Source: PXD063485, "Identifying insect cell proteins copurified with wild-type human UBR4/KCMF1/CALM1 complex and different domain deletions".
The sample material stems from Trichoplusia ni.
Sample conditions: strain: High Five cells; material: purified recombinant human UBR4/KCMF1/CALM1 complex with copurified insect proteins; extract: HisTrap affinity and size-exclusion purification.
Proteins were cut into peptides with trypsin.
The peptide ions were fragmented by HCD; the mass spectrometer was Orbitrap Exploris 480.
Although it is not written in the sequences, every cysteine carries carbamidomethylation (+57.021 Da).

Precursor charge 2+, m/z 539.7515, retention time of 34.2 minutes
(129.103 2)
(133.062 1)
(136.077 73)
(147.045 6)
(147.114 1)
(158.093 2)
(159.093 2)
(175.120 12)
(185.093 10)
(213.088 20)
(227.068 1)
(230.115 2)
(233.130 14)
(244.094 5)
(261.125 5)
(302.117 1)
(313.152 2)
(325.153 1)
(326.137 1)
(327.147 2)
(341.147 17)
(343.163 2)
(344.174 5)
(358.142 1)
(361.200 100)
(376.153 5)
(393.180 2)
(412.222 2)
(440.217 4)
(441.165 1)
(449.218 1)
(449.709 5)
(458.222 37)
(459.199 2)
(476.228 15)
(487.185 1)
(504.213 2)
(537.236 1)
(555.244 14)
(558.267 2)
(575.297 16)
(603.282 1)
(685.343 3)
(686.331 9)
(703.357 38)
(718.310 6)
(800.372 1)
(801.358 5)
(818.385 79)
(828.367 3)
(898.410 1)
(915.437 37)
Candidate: YPDQVDWR, 99%
Mods: none; Monoisotopic mass: 1077.4880 Da; Precursor mass error: +0.5 ppm; Intensity explained: 95%; Backbone bonds with an ion: 7 of 7; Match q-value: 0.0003; Organism: Trichoplusia ni
Peak assignments: 136.077 Imm-Y | 158.093 y1-NH3 | 159.093 Imm-W | 175.120 y1 | 185.093 internal PD-CO | 213.088 internal PD | 233.130 a2 | 244.094 internal DQ | 261.125 b2 | 302.117 internal DW | 341.147 internal PDQ | 343.163 internal DQV | 344.174 y2-NH3 | 358.142 b3-H2O | 361.200 y2 | 376.153 b3 | 440.217 internal PDQV | 449.218 y7-H2O²⁺ | 449.709 y7-NH3²⁺ | 458.222 y7²⁺ | 459.199 y3-NH3 | 476.228 y3 | 487.185 b4-NH3 | 504.213 b4 | 555.244 internal PDQVD | 558.267 y4-NH3 | 575.297 y4 | 603.282 b5 | 685.343 y5-H2O | 686.331 y5-NH3 | 703.357 y5 | 718.310 b6 | 800.372 y6-H2O | 801.358 y6-NH3 | 818.385 y6 | 898.410 y7-NH3 | 915.437 y7